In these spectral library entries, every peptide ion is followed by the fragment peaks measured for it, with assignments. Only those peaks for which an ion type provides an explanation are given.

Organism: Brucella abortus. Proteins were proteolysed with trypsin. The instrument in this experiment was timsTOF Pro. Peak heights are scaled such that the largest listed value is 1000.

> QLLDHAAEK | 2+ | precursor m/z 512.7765
1024.543 -> 254 "p";
878.439 -> 113 "b8";
783.400 -> 980 "y7";
765.391 -> 100 "y7-H2O";
678.359 -> 33 "b6";
670.317 -> 395 "y6";
661.328 -> 155 "b6-NH3";
660.353 -> 89 "b6-H2O";
652.309 -> 32 "y6-H2O";
607.321 -> 51 "b5";
590.292 -> 269 "b5-NH3";
589.311 -> 88 "b5-H2O";
555.289 -> 267 "y5";
503.766 -> 1000 "p-H2O++";
430.718 -> 273 "b8-H2O++";
418.230 -> 209 "y4";
395.165 -> 51 "internal DHAA";
392.201 -> 112 "y7++";
383.201 -> 56 "y7-H2O++";
366.194 -> 204 "b7-H2O++";
355.233 -> 89 "b3";
347.194 -> 38 "y3";
337.220 -> 65 "b3-H2O";
329.185 -> 47 "y3-H2O";
278.149 -> 39 "y5++";
272.123 -> 81 "internal AAE";
224.139 -> 127 "b2-H2O";
209.104 -> 47 "internal HA"
Assignment confidence: 99%

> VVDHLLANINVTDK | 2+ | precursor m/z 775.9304
1550.854 -> 1000 "p";
1451.782 -> 61 "y13";
1237.695 -> 37 "y11";
1188.688 -> 13 "b11";
1089.602 -> 45 "b10";
987.539 -> 82 "y9";
975.563 -> 14 "b9";
969.555 -> 21 "y9-H2O";
874.467 -> 39 "y8";
862.479 -> 23 "b8";
803.426 -> 75 "y7";
766.924 -> 66 "p-H2O++";
748.445 -> 15 "b7";
677.401 -> 17 "b6";
676.862 -> 41 "y12++";
645.363 -> 11 "b12++";
576.287 -> 14 "y5";
564.312 -> 85 "b5";
536.319 -> 30 "a5";
451.225 -> 21 "b4";
423.227 -> 13 "b8-NH3++";
413.216 -> 12 "internal ANIN";
366.180 -> 19 "internal DHL";
363.190 -> 68 "y3"
Assignment confidence: 99%

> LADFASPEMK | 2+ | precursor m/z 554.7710
995.449 -> 1000 "y9";
924.407 -> 943 "y8";
906.398 -> 221 "y8-H2O";
809.391 -> 635 "y7";
662.317 -> 793 "y6";
591.279 -> 896 "y5";
504.247 -> 454 "y4";
358.141 -> 120 "internal PEM";
300.154 -> 273 "b3"
Assignment confidence: 99%

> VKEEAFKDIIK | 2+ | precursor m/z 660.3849
1319.762 -> 1000 "p";
1220.699 -> 464 "y10";
1156.621 -> 32 "b10-NH3";
1092.593 -> 74 "y9";
1075.571 -> 19 "y9-NH3";
1060.565 -> 52 "b9";
963.552 -> 57 "y8";
945.535 -> 14 "y8-H2O";
763.471 -> 120 "y6";
651.880 -> 89 "p-NH3++";
610.853 -> 176 "y10++";
587.332 -> 38 "b10++";
557.292 -> 57 "b5";
488.302 -> 22 "y4";
470.296 -> 32 "y4-H2O";
373.284 -> 58 "y3"
Assignment confidence: 99%